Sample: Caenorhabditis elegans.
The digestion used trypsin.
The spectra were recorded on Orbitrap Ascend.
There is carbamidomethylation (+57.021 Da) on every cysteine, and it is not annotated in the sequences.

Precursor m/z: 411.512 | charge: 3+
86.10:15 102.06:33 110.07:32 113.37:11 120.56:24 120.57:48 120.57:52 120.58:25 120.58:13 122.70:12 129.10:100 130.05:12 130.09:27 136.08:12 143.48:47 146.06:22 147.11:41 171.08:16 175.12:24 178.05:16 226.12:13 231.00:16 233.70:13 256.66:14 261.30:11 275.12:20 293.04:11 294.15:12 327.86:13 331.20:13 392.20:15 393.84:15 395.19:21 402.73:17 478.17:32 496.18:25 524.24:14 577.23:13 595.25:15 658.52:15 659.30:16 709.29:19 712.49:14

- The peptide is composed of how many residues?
  Its length is 10 residues.

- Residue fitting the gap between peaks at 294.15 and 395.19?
  Spacing 101.04 -> threonine (T), residue mass 101.05.

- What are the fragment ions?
  147.11  y1
294.15  y2
395.19  y3
524.24  y4
130.05  b1
496.18  b4
595.25  b5
709.29  b6
129.10  y1-H2O
130.09  y1-NH3
331.20  y3-CH4SO
478.17  b4-H2O
577.23  b5-H2O
102.06  a1
110.07  imm H

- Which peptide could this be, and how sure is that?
  [+42.0106]-SNHDVNETM[+15.9949]K 0.85

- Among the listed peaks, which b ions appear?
  b1, b4, b5 and b6.

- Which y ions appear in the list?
  y1, y2, y3 and y4.

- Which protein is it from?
  Condensin complex subunit dpy-26 (dpy-26, G5EGE9), residues 1081 to 1090.